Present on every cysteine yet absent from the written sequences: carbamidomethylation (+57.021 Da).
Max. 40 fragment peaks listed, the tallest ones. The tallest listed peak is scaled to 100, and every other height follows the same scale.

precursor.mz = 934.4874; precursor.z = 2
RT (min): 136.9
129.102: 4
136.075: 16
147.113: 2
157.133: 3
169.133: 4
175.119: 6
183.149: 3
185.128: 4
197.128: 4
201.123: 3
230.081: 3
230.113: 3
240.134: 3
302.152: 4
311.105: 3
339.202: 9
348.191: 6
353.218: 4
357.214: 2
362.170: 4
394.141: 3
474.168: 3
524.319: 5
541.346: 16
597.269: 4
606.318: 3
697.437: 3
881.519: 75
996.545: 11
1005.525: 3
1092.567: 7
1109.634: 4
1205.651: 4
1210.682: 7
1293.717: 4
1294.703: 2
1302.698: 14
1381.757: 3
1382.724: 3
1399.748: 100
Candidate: AIYYM[Oxidation]TLDPSGVPVGLR
Assignment confidence: 99%
Elemental formula: C85H134N20O25S
Monoisotopic mass: 1866.9550 Da
Precursor mass error: +2.8 ppm
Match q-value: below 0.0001
Measured neutral mass: 1866.960 Da
Matched peaks:
136.075	imm. Y
157.133	a2
169.133	VP-CO internal
175.119	y1
185.128	b2
197.128	VP internal
311.105	YM[Oxidation] internal
348.191	b3
353.218	GVPV internal
474.168	YYM[Oxidation] internal
524.319	y5-NH3
541.346	y5
697.437	y7
881.519	y9
996.545	y10
1109.634	y11
1210.682	y12
1293.717	y13-CH4SO

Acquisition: Derived from Schistosoma mansoni. Sample details: material: male head; time: adult, 45 days after mouse infection; sex: male. Digestion protease: trypsin.